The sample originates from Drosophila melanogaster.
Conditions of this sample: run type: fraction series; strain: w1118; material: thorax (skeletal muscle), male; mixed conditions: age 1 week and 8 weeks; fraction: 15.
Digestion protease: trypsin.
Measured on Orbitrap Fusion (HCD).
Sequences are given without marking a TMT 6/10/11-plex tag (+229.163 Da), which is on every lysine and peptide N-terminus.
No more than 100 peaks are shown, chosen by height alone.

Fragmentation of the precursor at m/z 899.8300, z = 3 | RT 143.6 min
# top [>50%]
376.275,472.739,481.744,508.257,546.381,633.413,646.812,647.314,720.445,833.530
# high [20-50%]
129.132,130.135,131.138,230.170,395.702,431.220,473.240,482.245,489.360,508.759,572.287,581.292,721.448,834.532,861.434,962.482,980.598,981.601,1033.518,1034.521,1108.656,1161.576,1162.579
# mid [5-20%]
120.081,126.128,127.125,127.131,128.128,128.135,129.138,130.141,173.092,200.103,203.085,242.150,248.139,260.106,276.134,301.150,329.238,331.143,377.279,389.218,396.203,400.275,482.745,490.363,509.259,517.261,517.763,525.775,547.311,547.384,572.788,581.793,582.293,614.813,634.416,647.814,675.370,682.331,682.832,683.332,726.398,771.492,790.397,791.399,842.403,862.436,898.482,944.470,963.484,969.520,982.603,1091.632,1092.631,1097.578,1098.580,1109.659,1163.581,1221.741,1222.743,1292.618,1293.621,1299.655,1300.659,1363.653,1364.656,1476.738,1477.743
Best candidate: VAM(ox)QDATAQMALLQFISSGLK
Reliability: 99%
Molecular formula: C113[13C]8H203N27[15N]2O35S2
Calculated monoisotopic mass: 2696.4647 Da
Share of listed intensity explained: 67%
Source protein: Aconitate hydratase, mitochondrial (mAcon1, Q9VIE8)
Residues: 103-123
Species: Drosophila melanogaster
Neutral mass: 2696.468 Da
Order taken from the database: none
Ion assignments: 120.08 Imm-F, 126.13 reporter ion, 127.13 reporter ion, 127.13 reporter ion, 128.13 reporter ion, 128.14 reporter ion, 129.13 reporter ion, 129.14 reporter ion, 130.14 reporter ion, 130.14 reporter ion, 131.14 reporter ion, 173.09 int. AT, 200.10 int. AQ, 203.09 int. MA, 230.17 intact tag, 242.15 int. LQ, 248.14 int. QF-CO, 260.11 int. QM, 276.13 int. QF, 301.15 int. TAQ, 329.24 b1, 331.14 int. AQM, 376.28 y1, 377.28 y1 isotope, 389.22 int. LQF, 400.28 b2, 489.36 y2, 490.36 y2 isotope, 546.38 y3, 547.31 b3, 547.38 y3 isotope, 633.41 y4, 634.42 y4 isotope, 675.37 b4, 720.45 y5, 721.45 y5 isotope, 726.40 b5-CH4SO, 790.40 b5, 791.40 b5 isotope, 833.53 y6, 834.53 y6 isotope, 861.43 b6, 862.44 b6 isotope, 898.48 b7-CH4SO, 944.47 b7-H2O, 962.48 b7, 963.48 b7 isotope, 969.52 b8-CH4SO, 980.60 y7, 981.60 y7 isotope, 982.60 y7 2nd isotope, 1033.52 b8, 1034.52 b8 isotope, 1091.63 y8-NH3, 1092.63 y8-NH3 isotope, 1097.58 b9-CH4SO, 1098.58 b9-CH4SO isotope, 1108.66 y8, 1109.66 y8 isotope, 1161.58 b9, 1162.58 b9 isotope, 1163.58 b9 2nd isotope, 1221.74 y9, 1222.74 y9 isotope, 1292.62 b10, 1293.62 b10 isotope, 1299.66 b11-CH4SO, 1300.66 b11-CH4SO isotope, 1363.65 b11, 1364.66 b11 isotope, 1476.74 b12, 1477.74 b12 isotope